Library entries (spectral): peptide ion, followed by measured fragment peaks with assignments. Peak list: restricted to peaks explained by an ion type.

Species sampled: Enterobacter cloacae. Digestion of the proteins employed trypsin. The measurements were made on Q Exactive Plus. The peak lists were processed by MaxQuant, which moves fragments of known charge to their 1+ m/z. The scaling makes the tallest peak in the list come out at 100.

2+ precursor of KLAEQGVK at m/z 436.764
[129.103,100] "y1-H2O"
[84.082,98] "Imm-K-NH3"
[631.343,53] "y6"
[744.427,51] "y7"
[872.526,50] "parent"
[86.097,21] "Imm-L/I"
[147.113,20] "y1"
[72.082,15] "Imm-V"
[130.087,11] "y1-NH3"
[101.108,8] "a1"
[84.045,8] "Imm-E-H2O"
[101.072,7] "Imm-Q"
[431.261,6] "y4"
[102.055,5] "Imm-E"
[560.305,4] "y5"
[627.353,3] "b6"
[242.187,3] "b2"
[224.178,3] "b2-H2O"
[726.414,2] "b7"
[246.182,2] "y2"
[610.319,2] "b6-NH3"
[225.160,2] "b2-NH3"
[285.158,2] "internal-QGV"
Estimated confidence: confident, 99%

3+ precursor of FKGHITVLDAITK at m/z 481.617
[120.081,100] "Imm-F"
[129.103,59] "y1-H2O"
[660.395,39] "y6"
[470.252,34] "b4"
[248.161,28] "y2"
[547.310,26] "y5"
[110.072,24] "Imm-H"
[684.384,21] "b6"
[860.512,21] "y8"
[759.465,20] "y7"
[147.113,18] "y1"
[783.451,15] "b7"
[666.372,14] "b6-H2O"
[432.283,14] "y4"
[1295.768,12] "y12"
[130.087,11] "y1-NH3"
[583.337,10] "b5"
[1082.603,10] "b10"
[442.258,10] "a4"
[555.342,9] "a5"
[300.155,9] "internal-LDA"
[308.172,8] "internal-GHI"
[361.245,7] "y3"
[1167.673,7] "y11"
[765.449,7] "b7-H2O"
[973.593,6] "y9"
[1011.563,6] "b9"
Estimated confidence: confident, 99%

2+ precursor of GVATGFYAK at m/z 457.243
[129.103,100] "a2"
[157.098,34] "b2"
[757.389,30] "y7"
[72.082,25] "Imm-V"
[585.305,15] "y5"
[686.352,15] "y6"
[136.076,11] "Imm-Y"
[739.379,10] "y7-H2O"
[381.214,9] "y3"
[147.113,8] "y1"
[218.150,8] "y2"
[84.082,7] "Imm-K-NH3"
[120.081,6] "Imm-F"
[173.093,5] "internal-AT"
[145.098,4] "internal-AT-CO"
[368.162,4] "internal-GFY"
[228.135,4] "b3"
[306.145,4] "internal-TGF"
[528.284,3] "y4"
[130.087,3] "y1-NH3"
[377.183,3] "internal-ATGF"
[696.336,3] "b7"
[74.061,2] "Imm-T"
[212.104,2] "internal-ATG-H2O"
[230.114,1] "internal-ATG"
[678.325,1] "b7-H2O"
[235.109,1] "internal-YA"
Estimated confidence: confident, 99%